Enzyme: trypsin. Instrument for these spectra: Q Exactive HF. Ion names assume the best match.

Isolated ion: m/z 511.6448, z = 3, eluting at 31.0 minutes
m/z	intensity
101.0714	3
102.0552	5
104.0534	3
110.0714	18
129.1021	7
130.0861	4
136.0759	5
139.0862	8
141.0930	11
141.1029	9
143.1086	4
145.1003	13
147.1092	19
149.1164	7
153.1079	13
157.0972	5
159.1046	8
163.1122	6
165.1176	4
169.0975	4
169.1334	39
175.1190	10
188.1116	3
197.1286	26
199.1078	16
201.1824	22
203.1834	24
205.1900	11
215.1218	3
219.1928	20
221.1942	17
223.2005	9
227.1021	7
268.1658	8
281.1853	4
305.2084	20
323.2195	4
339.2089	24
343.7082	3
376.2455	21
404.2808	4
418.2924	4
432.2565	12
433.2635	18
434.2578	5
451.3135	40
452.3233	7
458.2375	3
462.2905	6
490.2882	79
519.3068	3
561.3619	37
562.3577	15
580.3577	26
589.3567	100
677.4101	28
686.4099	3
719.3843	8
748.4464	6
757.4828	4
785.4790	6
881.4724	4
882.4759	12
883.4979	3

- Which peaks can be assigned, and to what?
  b4 589.3567, b3 490.2882, y1 451.3135, internal VP-CO 169.1334, a4 561.3619, y3 677.4101, y2 580.3577, internal VP 197.1286, y3(2+) 339.2089, b1 376.2455, intact tag 305.2084, b2 433.2635, internal PE-CO 199.1078, internal AP-CO 141.1029, internal PVA 268.1658, internal GV-CO 129.1021, internal PE 227.1021, b6 785.4790, y4 748.4464, a3 462.2905, imm E 102.0552, internal GV 157.0972, a6 757.4828, internal AP 169.0975, b5 686.4099

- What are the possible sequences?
  [iTRAQ8plex]-AGGVPVAPEK[iTRAQ8plex]
Reliability: secure
Alternative assignments: none

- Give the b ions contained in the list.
  b1, b2, b3, b4, b5 and b6.

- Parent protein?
  Rho guanine nucleotide exchange factor 2 (ARHGEF2, A0A452F6X7), residues 789 to 798; the same sequence is also encoded elsewhere (other genes: 1).

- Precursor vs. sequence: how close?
  Error -3.8 ppm vs. calculated m/z 511.6467.

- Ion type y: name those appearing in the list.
  y1, y2, y3 and y4.